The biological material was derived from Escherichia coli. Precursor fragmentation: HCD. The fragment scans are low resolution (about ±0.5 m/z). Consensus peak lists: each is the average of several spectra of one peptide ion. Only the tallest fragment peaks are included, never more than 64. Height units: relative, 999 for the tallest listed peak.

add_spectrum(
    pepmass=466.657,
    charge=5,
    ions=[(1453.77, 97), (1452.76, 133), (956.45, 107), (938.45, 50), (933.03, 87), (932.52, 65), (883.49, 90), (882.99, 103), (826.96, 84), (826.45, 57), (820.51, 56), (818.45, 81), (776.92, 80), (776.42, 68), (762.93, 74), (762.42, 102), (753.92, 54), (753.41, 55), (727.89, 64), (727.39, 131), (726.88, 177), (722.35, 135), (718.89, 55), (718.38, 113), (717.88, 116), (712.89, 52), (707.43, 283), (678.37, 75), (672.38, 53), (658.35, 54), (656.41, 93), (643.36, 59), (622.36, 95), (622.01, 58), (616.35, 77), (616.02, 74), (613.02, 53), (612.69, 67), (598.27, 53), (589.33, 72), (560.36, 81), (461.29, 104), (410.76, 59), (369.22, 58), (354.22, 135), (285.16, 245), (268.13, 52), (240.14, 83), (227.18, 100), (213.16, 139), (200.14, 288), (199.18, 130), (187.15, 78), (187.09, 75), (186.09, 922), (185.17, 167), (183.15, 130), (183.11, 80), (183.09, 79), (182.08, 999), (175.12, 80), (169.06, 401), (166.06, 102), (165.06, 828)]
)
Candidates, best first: {"GQVLAKPGTIKPHTKFESEVY": "toss-up, 60%", "anything else": "toss-up, 40%"}
Fragment assignments: 182.08 is y_1; 186.09 is b_2; 165.06 is y_1-NH3; 169.06 is b_2-NH3; 285.16 is b_3; 883.49 is y_7-H2O; 818.45 is y_14++; 268.13 is b_3-NH3